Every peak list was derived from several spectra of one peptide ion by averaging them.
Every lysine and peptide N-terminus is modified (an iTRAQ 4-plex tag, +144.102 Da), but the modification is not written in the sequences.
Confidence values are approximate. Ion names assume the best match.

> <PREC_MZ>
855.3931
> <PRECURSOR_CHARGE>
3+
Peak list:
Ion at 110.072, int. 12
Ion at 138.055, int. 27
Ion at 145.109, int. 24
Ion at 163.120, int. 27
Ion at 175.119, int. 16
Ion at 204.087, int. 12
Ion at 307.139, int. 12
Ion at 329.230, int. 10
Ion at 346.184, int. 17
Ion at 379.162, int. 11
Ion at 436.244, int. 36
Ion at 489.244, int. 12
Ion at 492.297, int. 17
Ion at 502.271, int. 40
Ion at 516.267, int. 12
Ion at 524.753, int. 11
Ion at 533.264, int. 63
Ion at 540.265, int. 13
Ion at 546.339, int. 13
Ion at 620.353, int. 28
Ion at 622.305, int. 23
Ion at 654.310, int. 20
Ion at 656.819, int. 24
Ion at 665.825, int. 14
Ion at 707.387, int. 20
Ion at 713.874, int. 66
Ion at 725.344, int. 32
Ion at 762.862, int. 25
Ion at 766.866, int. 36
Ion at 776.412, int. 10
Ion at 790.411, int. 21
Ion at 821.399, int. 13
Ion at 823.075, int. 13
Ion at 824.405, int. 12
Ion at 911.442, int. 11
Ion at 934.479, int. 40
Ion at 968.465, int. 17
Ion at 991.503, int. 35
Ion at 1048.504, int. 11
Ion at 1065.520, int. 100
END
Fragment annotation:
175.119 y1 +R
346.184 y4 +GGG
540.265 y6 +GH
654.310 y7 +N
725.344 y8 +A
911.442 y10 +SV
968.465 y11 +G
1065.520 y12 +P
533.264 y12^2
766.866 y17^2
329.230 b2 +IA
492.297 b3 +Y
620.353 b4 +Q
707.387 b5 +S
524.753 y12-NH3^2
776.412 b6-H2O
934.479 b8-H3PO4
379.162 int. YQS
110.072 imm H
145.109 tag ion
Assignment: IAYQSSAS[Phospho]PPDSAPGSVANGHGGGR
Certainty: more likely than not
Next best: IAYQSS[Phospho]ASPPDSAPGSVANGHGGGR [less likely]
From protein: Ubiquitin-associated protein 2 (Ubap2, Q91VX2) | Residues: 627-651 | Species: Mus musculus

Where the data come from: Biological source: Mus musculus. MS/MS fragmentation: HCD.